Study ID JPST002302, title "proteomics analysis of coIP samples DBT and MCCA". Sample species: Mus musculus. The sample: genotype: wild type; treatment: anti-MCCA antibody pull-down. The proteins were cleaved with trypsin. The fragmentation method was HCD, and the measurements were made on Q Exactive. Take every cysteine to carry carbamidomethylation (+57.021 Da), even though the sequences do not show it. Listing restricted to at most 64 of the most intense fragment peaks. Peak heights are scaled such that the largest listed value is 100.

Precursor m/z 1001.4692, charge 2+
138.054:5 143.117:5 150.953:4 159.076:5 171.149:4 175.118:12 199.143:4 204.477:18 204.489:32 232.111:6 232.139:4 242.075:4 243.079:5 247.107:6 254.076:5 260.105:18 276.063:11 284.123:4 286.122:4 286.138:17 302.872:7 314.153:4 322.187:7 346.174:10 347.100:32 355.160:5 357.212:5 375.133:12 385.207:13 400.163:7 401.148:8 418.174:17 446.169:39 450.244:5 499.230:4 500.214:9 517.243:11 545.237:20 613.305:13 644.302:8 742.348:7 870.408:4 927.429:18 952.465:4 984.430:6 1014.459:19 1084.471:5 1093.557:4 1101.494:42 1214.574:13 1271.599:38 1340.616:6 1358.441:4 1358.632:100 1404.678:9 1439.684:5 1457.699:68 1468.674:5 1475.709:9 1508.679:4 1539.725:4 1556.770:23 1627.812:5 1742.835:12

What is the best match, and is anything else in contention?
#1 VCN[+0.9840]AVVSGLSSGQEYQFR	99%

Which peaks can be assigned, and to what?
175.12 [y1] | 322.19 [y2] | 450.24 [y3] | 613.31 [y4] | 742.35 [y5] | 870.41 [y6] | 927.43 [y7] | 1014.46 [y8] | 1101.49 [y9] | 1214.57 [y10] | 1271.60 [y11] | 1358.63 [y12] | 1457.70 [y13] | 1556.77 [y14] | 1627.81 [y15] | 1742.84 [y16] | 260.11 [b2] | 375.13 [b3] | 446.17 [b4] | 545.24 [b5] | 644.30 [b6] | 1084.47 [y9-NH3] | 1340.62 [y12-H2O] | 1439.68 [y13-H2O] | 1539.73 [y14-NH3] | 232.11 [a2] | 418.17 [a4] | 517.24 [a5] | 171.15 [internal-VV-CO] | 199.14 [internal-VV] | 276.06 [internal-CN[+0.9840]] | 286.14 [internal-N[+0.9840]AV] | 347.10 [internal-CN[+0.9840]A] | 357.21 [internal-AVVS] | 385.21 [internal-N[+0.9840]AVV]

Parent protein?
Titin (Ttn, A2ASS6), residues 26056 to 26073.